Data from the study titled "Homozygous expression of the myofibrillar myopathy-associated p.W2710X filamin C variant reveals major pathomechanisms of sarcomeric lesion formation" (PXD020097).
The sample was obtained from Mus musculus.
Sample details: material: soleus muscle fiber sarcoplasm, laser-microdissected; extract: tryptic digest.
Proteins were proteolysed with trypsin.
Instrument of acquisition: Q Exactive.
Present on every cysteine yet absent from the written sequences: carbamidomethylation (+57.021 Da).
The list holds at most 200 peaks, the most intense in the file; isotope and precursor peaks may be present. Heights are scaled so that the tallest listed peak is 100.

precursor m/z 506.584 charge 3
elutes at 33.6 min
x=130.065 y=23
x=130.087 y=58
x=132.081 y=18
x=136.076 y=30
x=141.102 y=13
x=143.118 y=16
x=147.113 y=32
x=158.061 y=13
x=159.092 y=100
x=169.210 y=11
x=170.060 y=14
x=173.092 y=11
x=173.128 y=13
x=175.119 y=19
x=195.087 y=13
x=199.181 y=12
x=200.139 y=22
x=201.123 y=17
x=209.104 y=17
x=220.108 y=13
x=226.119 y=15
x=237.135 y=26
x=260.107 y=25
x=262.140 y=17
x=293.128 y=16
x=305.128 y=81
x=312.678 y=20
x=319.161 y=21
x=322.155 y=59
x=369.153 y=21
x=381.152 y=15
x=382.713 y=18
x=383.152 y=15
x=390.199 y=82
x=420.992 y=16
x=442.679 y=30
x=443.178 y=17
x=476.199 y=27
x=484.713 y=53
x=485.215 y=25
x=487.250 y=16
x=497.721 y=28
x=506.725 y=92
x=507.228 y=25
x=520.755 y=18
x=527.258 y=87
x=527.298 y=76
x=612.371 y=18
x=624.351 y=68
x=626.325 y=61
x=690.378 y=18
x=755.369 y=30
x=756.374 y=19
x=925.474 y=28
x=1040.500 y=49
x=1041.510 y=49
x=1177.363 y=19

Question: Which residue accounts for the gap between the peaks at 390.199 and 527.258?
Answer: With a residue mass of 137.059, histidine (H) matches the gap of 137.059.

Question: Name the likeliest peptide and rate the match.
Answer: WYKDGIEVHAGDK (confidence 0.99)

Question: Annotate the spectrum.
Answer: 130.087 y1-NH3, 136.076 immonium Y, 147.113 y1, 159.092 immonium W, 209.104 int HA, 237.135 int VH, 262.140 y2, 319.161 y3, 322.155 a2, 381.152 int HAGD, 390.199 y4, 520.755 y10 2+, 527.258 y5, 626.325 y6, 755.369 y7, 756.374 y7 isotope, 925.474 y9, 1040.500 y10, 1041.510 y10 isotope